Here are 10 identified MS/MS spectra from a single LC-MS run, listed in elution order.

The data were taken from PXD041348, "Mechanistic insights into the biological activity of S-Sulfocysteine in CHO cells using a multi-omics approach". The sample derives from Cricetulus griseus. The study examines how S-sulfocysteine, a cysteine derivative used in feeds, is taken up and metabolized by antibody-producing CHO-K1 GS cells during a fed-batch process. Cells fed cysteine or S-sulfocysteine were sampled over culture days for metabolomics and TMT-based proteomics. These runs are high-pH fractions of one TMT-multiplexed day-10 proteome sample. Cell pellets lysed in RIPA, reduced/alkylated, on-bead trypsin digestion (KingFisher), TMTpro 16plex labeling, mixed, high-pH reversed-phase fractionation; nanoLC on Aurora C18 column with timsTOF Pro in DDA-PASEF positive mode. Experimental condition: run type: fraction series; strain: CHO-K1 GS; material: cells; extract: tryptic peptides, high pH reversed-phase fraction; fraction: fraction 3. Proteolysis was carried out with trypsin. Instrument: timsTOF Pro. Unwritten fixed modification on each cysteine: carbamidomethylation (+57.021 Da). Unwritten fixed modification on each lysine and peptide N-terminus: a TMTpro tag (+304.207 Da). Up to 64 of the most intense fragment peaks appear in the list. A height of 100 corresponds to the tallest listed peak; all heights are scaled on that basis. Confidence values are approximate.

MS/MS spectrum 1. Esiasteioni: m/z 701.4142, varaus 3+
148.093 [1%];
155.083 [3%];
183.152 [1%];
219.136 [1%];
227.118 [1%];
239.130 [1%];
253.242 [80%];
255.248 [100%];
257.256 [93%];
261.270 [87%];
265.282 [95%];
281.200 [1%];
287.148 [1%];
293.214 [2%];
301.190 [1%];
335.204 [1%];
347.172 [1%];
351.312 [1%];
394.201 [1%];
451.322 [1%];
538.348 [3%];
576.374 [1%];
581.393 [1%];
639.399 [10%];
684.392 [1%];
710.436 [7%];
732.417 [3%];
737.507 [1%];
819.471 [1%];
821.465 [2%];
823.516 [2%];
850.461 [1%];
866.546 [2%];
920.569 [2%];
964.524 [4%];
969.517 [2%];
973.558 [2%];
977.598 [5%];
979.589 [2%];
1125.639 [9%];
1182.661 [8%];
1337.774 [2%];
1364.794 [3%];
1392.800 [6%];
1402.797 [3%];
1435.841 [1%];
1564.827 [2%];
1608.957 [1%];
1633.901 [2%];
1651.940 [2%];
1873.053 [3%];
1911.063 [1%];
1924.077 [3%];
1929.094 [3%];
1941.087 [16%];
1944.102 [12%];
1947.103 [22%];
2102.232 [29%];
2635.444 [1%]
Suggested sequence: KEGSDGPLATSK (confidence 0.90)
Precursor error: +0.3 ppm | Explained intensity: 15% | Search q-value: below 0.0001 | Observed mass: 2101.221 Da | Order not fixed by the main ion series: G3-D5
Interpreted peaks:
- 451.322: y1
- 538.348: y2
- 639.399: y3
- 710.436: y4
- 732.417: b9++
- 737.507: b1
- 823.516: y5
- 866.546: b2
- 920.569: y6
- 977.598: y7
- 1125.639: b5
- 1182.661: b6
- 1364.794: a8
- 1392.800: b8
- 1633.901: b11-H2O
- 1651.940: b11
- 2102.232: precursor

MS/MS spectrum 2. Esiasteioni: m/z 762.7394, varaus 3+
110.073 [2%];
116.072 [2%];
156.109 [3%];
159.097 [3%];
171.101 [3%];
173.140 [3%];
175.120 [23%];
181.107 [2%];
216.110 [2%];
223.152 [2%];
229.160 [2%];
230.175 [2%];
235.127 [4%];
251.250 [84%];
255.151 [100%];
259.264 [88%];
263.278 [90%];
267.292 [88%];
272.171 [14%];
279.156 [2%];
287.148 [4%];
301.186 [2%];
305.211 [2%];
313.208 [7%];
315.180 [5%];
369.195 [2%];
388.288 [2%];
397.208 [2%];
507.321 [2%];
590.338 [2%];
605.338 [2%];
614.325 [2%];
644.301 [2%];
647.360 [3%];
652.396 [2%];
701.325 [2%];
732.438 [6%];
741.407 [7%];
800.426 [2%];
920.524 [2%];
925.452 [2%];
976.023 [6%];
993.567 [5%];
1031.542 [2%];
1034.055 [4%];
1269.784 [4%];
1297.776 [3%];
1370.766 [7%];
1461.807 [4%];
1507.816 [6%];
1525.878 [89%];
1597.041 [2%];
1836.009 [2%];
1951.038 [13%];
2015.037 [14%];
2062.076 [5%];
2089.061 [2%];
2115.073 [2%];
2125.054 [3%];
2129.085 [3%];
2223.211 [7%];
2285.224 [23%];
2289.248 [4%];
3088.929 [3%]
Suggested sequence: TTTWAKPTM(ox)QEDPR (confidence 0.90)
Precursor error: -0.3 ppm | Explained intensity: 10% | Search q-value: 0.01 | Observed mass: 2285.196 Da | Order not fixed by the main ion series: T1-K6, P7-M9, Q10-D12
Interpreted peaks:
- 175.120: y1
- 272.171: y2
- 644.301: y5
- 741.407: precursor-CH4SO+++
- 1269.784: a6
- 1297.776: b6
- 1836.009: b11-CH4SO
- 1951.038: b12-CH4SO
- 2015.037: b12

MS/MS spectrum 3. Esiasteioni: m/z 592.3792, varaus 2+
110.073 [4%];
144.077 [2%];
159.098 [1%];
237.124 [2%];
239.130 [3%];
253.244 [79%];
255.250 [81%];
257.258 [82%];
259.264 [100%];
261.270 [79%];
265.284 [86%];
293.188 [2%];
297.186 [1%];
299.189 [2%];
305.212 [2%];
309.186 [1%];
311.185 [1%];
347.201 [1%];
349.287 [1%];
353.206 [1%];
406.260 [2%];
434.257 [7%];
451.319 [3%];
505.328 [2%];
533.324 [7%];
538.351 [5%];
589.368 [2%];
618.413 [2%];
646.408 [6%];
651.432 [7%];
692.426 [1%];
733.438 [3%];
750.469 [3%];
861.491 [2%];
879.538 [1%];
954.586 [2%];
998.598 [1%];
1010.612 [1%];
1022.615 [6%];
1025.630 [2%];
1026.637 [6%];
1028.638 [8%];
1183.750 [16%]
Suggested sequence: EVLHLLR (confidence 0.90)
Precursor error: +2.5 ppm | Explained intensity: 9% | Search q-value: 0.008 | Observed mass: 1182.744 Da | Order not fixed by the main ion series: H4-L6
Interpreted peaks:
- 110.073: immonium H
- 406.260: a1
- 434.257: b1
- 505.328: b6++
- 533.324: b2
- 538.351: y4
- 618.413: a3
- 646.408: b3
- 651.432: y5
- 1183.750: precursor

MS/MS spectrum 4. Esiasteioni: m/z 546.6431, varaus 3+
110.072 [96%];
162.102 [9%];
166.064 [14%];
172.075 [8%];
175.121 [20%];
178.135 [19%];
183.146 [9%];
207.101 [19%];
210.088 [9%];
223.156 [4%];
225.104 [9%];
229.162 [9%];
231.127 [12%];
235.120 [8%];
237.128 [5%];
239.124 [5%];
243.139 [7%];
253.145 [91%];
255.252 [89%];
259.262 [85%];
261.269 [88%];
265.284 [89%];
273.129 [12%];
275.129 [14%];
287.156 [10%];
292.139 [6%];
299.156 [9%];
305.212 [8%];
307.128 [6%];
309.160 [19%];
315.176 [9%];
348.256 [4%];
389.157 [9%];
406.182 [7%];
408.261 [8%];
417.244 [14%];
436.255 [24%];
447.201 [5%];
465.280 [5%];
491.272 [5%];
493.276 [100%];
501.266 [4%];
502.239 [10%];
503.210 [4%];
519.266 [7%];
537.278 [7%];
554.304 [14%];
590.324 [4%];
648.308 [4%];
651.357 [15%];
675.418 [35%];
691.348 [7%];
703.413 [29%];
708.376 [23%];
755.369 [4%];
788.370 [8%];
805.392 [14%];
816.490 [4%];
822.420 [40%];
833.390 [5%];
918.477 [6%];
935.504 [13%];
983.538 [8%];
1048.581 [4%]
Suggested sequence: MGPLINGPHLER (confidence 0.99)
Precursor error: +1.9 ppm | Explained intensity: 40% | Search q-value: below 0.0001 | Observed mass: 1636.907 Da | Order not fixed by the main ion series: L10-E11
Interpreted peaks:
- 110.072: immonium H
- 175.121: y1
- 292.139: int. GPH
- 305.212: intact tag
- 406.182: int. NGPH
- 408.261: a1
- 417.244: y3
- 436.255: b1
- 465.280: a2
- 493.276: b2
- 537.278: y4-NH3
- 554.304: y4
- 590.324: b3
- 651.357: y5
- 675.418: a4
- 691.348: y6-NH3
- 703.413: b4
- 708.376: y6
- 805.392: y7-NH3
- 816.490: b5
- 822.420: y7
- 918.477: y8-NH3
- 935.504: y8
- 1048.581: y9

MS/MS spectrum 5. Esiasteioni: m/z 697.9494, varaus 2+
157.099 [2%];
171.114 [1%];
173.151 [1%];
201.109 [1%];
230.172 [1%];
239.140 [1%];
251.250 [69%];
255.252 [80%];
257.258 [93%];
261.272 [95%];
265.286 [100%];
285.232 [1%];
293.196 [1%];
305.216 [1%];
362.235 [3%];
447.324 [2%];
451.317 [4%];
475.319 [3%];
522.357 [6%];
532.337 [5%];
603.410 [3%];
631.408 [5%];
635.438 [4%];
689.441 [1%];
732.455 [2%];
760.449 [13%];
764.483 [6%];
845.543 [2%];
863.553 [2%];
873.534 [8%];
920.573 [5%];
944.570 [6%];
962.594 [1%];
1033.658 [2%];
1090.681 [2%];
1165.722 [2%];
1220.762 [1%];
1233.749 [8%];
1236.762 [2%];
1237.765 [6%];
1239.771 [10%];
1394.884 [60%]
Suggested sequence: GLGVEIAK (confidence 0.90)
Precursor error: +3.8 ppm | Explained intensity: 23% | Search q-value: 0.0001 | Observed mass: 1393.884 Da | Order not fixed by the main ion series: none
Interpreted peaks:
- 305.216: intact tag
- 362.235: b1
- 447.324: a2
- 451.317: y1
- 475.319: b2
- 522.357: y2
- 532.337: b3
- 603.410: a4
- 631.408: b4
- 635.438: y3
- 689.441: precursor-NH3++
- 732.455: a5
- 760.449: b5
- 764.483: y4
- 845.543: y5-H2O
- 863.553: y5
- 873.534: b6
- 920.573: y6
- 944.570: b7
- 1033.658: y7
- 1394.884: precursor

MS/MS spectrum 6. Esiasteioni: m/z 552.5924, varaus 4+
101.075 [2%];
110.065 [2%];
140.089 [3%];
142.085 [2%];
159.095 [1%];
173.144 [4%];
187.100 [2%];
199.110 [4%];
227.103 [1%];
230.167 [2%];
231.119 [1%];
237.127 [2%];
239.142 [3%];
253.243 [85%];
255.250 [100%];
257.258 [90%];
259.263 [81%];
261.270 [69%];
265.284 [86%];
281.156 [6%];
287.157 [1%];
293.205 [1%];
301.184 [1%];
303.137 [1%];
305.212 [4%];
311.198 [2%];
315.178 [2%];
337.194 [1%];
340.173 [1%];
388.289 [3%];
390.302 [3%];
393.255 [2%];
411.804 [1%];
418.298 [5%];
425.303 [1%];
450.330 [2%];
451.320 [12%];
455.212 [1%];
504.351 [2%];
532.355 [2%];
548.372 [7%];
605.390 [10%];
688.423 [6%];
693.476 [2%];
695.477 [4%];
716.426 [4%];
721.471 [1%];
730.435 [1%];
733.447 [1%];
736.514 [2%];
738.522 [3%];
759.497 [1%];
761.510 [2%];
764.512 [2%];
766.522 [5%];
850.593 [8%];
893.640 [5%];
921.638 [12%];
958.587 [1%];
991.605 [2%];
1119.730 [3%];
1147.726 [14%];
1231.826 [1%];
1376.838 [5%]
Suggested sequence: IKAPELDVQGPK (confidence 0.90)
Precursor error: -4.6 ppm | Explained intensity: 13% | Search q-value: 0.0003 | Observed mass: 2206.340 Da | Order not fixed by the main ion series: P4-E5, L6-D7
Interpreted peaks:
- 305.212: intact tag
- 390.302: a1
- 418.298: b1
- 451.320: y1
- 548.372: y2
- 605.390: y3
- 688.423: b7++
- 716.426: y4-NH3
- 733.447: y4
- 850.593: b2
- 893.640: a3
- 921.638: b3
- 1119.730: a5
- 1147.726: b5

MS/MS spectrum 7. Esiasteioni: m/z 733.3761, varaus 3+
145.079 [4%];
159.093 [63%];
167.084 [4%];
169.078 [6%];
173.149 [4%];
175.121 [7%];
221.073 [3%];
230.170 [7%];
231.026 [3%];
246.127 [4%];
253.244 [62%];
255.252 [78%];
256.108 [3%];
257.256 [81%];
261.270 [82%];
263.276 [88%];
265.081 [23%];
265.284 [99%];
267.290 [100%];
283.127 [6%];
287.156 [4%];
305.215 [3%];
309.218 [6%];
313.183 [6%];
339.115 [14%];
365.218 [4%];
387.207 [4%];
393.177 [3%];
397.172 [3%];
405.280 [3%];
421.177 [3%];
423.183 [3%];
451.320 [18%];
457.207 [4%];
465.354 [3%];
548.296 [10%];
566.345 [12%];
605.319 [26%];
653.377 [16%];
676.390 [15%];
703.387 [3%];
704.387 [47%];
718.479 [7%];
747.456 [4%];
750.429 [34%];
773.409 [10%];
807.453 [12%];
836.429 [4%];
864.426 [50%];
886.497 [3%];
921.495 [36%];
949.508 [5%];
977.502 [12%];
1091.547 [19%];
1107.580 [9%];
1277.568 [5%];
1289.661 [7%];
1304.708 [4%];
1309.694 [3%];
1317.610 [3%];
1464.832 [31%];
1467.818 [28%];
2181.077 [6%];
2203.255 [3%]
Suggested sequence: GADGVCLNWGGGPSDK (confidence 0.99)
Precursor error: -0.8 ppm | Explained intensity: 32% | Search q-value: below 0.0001 | Observed mass: 2197.106 Da | Order not fixed by the main ion series: G1-D3
Interpreted peaks:
- 159.093: immonium W
- 305.215: intact tag
- 405.280: a2
- 451.320: y1
- 548.296: b3
- 566.345: y2
- 605.319: b4
- 653.377: y3
- 676.390: a5
- 704.387: b5
- 750.429: y4
- 807.453: y5
- 836.429: a6
- 864.426: b6
- 921.495: y7
- 949.508: a7
- 977.502: b7
- 1091.547: b8
- 1107.580: y8
- 1317.610: b10-NH3

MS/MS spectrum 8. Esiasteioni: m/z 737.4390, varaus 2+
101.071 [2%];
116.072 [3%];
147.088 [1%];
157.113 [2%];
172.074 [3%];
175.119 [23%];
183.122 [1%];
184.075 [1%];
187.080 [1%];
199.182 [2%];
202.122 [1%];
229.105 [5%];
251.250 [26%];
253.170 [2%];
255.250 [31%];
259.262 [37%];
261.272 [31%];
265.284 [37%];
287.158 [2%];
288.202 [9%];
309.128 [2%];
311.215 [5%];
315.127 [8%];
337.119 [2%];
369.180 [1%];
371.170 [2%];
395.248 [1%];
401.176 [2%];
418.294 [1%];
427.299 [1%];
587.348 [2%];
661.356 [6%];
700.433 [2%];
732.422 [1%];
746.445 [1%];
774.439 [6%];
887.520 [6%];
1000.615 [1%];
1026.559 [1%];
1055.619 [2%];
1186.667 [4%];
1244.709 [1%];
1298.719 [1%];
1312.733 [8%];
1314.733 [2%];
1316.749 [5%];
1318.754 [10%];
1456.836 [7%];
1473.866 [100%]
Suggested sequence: NGGQILIADLR (confidence 0.90)
Precursor error: -0.1 ppm | Explained intensity: 39% | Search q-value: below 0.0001 | Observed mass: 1472.863 Da | Order not fixed by the main ion series: G2-Q4, A8-D9
Interpreted peaks:
- 101.071: immonium Q
- 175.119: y1
- 288.202: y2
- 587.348: y5
- 661.356: b4
- 700.433: y6
- 746.445: a5
- 774.439: b5
- 887.520: b6
- 1000.615: b7
- 1055.619: y10
- 1186.667: b9
- 1473.866: precursor

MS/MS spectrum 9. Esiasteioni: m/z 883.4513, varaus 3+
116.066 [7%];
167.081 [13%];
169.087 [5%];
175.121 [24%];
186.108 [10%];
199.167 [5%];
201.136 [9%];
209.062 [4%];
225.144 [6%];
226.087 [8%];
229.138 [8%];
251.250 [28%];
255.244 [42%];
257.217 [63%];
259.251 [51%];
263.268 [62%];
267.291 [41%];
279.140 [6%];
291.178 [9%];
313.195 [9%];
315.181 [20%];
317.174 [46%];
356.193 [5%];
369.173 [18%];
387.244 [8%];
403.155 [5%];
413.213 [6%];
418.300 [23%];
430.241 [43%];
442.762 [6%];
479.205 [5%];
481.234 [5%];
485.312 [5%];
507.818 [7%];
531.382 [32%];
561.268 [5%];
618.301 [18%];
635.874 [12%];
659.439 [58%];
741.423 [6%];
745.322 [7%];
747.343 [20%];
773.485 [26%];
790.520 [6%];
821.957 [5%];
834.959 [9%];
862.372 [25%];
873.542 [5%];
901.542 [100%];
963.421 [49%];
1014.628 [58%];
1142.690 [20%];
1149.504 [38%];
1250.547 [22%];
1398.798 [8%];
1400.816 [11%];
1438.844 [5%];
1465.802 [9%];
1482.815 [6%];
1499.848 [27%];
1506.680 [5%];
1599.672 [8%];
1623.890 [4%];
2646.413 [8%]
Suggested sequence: LLQNQIQQQTWTDEGMPSAR (confidence 0.99)
Precursor error: -1.1 ppm | Explained intensity: 53% | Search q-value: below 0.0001 | Observed mass: 2647.332 Da | Order not fixed by the main ion series: G15-M16, P17-A19
Interpreted peaks:
- 175.121: y1
- 315.181: y3-H2O
- 356.193: int. LQN
- 413.213: y4-NH3
- 418.300: b1
- 430.241: y4
- 531.382: b2
- 618.301: y6
- 659.439: b3
- 745.322: y13-NH3++
- 747.343: y7
- 773.485: b4
- 862.372: y8
- 873.542: a5
- 901.542: b5
- 963.421: y9
- 1014.628: b6
- 1142.690: b7
- 1149.504: y10
- 1250.547: y11
- 1398.798: b9
- 1482.815: b10-NH3
- 1499.848: b10
- 1506.680: y13

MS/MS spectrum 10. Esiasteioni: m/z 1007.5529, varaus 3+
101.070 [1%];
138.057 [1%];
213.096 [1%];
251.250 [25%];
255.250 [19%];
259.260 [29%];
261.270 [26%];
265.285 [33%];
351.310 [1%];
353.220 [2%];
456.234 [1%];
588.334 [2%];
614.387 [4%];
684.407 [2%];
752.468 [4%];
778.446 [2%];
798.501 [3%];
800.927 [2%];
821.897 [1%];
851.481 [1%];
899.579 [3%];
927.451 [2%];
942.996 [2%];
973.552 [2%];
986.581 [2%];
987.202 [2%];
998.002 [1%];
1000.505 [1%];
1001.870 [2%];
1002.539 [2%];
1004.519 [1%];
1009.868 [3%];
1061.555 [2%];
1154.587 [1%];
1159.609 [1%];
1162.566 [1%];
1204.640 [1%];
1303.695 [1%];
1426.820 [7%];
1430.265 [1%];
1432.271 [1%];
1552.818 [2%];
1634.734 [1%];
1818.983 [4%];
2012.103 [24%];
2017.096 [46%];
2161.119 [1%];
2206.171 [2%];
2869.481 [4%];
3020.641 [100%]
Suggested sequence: LKDAENFQYTSESTLAYK (confidence 0.90)
Precursor error: +1.5 ppm | Explained intensity: 33% | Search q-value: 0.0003 | Observed mass: 3019.637 Da | Order not fixed by the main ion series: L1-F7, Q8-Y9, S11-E12, L15-A16, Y17-K18
Interpreted peaks:
- 101.070: immonium Q
- 614.387: y2
- 798.501: y4
- 986.581: y6
- 1001.870: precursor-NH3+++
- 1061.555: b13++
- 1159.609: b15-H2O++
- 1303.695: y9
- 1426.820: b7
- 1818.983: b10
- 3020.641: precursor